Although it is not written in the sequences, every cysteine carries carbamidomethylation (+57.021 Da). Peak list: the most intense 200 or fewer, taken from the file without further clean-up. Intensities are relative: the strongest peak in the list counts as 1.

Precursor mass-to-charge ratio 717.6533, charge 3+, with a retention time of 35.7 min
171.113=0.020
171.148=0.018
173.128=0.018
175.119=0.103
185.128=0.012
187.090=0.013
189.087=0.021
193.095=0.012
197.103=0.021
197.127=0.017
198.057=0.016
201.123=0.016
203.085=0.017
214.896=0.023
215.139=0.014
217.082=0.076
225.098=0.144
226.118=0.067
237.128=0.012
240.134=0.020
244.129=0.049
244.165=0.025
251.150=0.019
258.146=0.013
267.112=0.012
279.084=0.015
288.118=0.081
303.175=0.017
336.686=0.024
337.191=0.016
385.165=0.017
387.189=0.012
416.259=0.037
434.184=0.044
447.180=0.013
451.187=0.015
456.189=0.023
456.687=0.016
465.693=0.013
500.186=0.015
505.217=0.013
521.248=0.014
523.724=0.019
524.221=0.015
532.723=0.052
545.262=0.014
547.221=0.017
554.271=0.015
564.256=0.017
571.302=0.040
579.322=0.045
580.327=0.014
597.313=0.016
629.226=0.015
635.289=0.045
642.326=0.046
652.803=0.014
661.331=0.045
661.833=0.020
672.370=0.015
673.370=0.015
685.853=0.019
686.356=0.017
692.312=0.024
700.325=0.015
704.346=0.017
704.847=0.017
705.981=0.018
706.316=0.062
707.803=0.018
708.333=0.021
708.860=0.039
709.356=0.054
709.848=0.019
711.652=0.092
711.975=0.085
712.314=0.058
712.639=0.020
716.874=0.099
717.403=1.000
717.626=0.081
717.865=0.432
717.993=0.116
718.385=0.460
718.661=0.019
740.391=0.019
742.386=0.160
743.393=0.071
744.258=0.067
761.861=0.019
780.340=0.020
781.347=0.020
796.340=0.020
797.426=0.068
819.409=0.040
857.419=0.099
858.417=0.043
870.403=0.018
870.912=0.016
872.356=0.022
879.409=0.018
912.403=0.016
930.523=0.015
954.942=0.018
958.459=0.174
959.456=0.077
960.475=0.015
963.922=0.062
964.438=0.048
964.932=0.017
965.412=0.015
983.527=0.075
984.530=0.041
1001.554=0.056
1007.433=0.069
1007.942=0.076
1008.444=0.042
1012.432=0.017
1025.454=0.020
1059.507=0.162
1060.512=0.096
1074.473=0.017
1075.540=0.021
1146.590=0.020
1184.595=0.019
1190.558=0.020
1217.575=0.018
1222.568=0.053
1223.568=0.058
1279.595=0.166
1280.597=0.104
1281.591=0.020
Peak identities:
175.12	y1
197.10	a2
225.10	b2
244.13	DK internal
303.18	y2
416.26	y3
456.19	b9-H2O++
456.69	b9-H2O++ iso1
500.19	b5
521.25	y8-H2O++
579.32	y4
580.33	y4 iso1
629.23	b6
704.35	y11++
704.85	y11++ iso1
711.65	parent-H2O+++
711.98	parent-NH3+++
712.31	parent-NH3+++ iso1
742.39	y5
743.39	y5 iso1
744.26	b7
761.86	y12++
857.42	y6
858.42	y6 iso1
872.36	b8
958.46	y7
959.46	y7 iso1
963.92	y16++
1007.43	y17++
1007.94	y17++ iso1
1008.44	y17++ iso2
1059.51	y8
1060.51	y8 iso1
1222.57	y9
1223.57	y9 iso1
1279.60	y10
1280.60	y10 iso1
1281.59	y10 iso2
Putative IDs:
* HSGMSEDKGYTTDYYLQR | 0.99
PTMs: none
Calculated monoisotopic mass: 2149.9375 Da
Share of listed intensity explained: 36%
Protein match: Uncharacterized protein (A0A7M7QMN3)
Organism: Nasonia vitripennis
Likely interfering peptide: SEAYSVGVHM[Oxidation]LPK (2+), giving b2 217.08, y2 244.17, b3 288.12, y7 797.43, y9 983.53, y10 1146.59

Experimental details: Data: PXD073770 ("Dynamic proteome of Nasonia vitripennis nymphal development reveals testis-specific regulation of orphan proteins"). Source organism: Nasonia vitripennis. Proteolytic enzyme: trypsin. These spectra were measured on Q Exactive HF.